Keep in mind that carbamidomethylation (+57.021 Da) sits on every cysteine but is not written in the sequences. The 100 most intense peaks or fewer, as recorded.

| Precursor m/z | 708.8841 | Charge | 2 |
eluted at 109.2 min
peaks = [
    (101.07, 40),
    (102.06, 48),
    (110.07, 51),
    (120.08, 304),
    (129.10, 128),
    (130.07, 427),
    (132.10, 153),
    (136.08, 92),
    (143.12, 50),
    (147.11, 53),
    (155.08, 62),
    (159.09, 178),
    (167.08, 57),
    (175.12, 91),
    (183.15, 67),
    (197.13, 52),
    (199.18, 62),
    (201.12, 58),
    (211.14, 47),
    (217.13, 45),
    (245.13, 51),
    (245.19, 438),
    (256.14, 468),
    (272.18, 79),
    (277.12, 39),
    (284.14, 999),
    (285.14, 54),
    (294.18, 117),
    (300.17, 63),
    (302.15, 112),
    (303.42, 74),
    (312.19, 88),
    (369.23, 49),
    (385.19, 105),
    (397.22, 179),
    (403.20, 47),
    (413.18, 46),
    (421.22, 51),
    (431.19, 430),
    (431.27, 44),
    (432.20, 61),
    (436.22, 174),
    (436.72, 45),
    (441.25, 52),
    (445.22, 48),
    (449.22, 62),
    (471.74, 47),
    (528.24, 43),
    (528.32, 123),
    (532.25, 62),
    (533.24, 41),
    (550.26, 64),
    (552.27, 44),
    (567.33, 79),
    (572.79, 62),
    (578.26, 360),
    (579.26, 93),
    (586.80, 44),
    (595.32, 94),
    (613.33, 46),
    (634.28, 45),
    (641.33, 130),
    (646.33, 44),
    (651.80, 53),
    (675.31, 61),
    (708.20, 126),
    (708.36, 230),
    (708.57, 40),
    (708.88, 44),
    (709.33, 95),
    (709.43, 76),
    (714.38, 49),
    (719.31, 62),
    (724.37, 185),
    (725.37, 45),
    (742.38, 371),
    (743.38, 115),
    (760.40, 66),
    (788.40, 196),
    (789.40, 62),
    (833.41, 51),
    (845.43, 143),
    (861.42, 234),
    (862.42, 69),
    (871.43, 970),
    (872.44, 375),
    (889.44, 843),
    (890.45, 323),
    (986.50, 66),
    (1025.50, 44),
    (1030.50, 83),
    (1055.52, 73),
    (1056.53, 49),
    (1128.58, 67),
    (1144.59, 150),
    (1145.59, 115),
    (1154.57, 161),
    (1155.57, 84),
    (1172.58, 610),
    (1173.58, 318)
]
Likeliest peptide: FPGFEPLTPWIL
Assignment confidence: almost certain, 98%
Molecular formula: C73H101N13O16 | Calculated monoisotopic mass: 1415.7489 Da | Bonds covered: 10 of 11 | Observed mass: 1415.754 Da | Order not shown by the fragments: F1-P2
What each peak is: 102.06: immonium E; 120.08: immonium F; 132.10: y1; 155.08: int PG; 159.09: immonium W; 183.15: int PL-CO; 211.14: int PL; 217.13: a2; 245.13: b2; 245.19: y2; 272.18: int WI-CO; 277.12: int FE; 284.14: b3-H2O; 285.14: b3-H2O M+1; 294.18: int PLT-H2O; 300.17: int WI; 302.15: b3; 312.19: int PLT; 385.19: int TPW; 397.22: int PWI; 421.22: a4; 431.19: int PGFE; 431.27: y3; 432.20: int PGFE M+1; 449.22: b4; 528.32: y4; 550.26: a5; 578.26: b5; 579.26: b5 M+1; 595.32: int PLTPW; 641.33: int PGFEPL; 675.31: b6; 708.88: precursor++; 760.40: a7; 788.40: b7; 789.40: b7 M+1; 871.43: b8-H2O; 872.44: b8-H2O M+1; 889.44: b8; 890.45: b8 M+1; 986.50: b9; 1144.59: a10; 1145.59: a10 M+1; 1154.57: b10-H2O; 1155.57: b10-H2O M+1; 1172.58: b10; 1173.58: b10 M+1

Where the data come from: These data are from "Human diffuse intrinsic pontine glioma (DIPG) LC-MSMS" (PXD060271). Biological source: Homo sapiens. Sample details: material: cells; extract: anti-Flag immunoprecipitation. The protease here was trypsin. Instrument: Q Exactive HF; fragmentation: HCD.